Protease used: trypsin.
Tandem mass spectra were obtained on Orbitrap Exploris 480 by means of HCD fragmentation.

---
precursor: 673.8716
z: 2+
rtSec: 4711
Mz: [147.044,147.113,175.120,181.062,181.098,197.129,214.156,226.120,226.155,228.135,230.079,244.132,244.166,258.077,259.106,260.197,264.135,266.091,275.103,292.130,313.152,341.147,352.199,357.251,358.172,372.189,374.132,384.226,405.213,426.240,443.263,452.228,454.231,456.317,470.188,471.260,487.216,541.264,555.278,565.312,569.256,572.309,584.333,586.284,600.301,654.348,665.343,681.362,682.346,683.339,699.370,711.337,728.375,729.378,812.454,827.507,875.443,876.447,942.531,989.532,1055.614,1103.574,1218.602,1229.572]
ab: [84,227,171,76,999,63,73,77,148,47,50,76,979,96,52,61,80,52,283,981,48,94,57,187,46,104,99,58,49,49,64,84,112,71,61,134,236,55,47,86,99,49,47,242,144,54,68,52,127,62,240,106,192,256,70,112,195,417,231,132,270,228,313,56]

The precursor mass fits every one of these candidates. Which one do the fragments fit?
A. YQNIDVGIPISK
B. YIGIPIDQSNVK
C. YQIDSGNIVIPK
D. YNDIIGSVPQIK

Select C (YQIDSGNIVIPK). Totals of matched b and y ions: 3 for A, 1 for B, 10 for C and 2 for D.

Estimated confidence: 99%
Peak labels: [(147.113, "y1"), (244.166, "y2"), (357.251, "y3"), (456.317, "y4"), (827.507, "y8"), (942.531, "y9"), (1055.614, "y10"), (292.130, "b2"), (405.213, "b3"), (1103.574, "b10"), (226.155, "y2-H2O"), (275.103, "b2-NH3"), (264.135, "a2"), (259.106, "internal SGN"), (372.189, "internal SGNI"), (374.132, "internal DSGN"), (384.226, "internal GNIV")]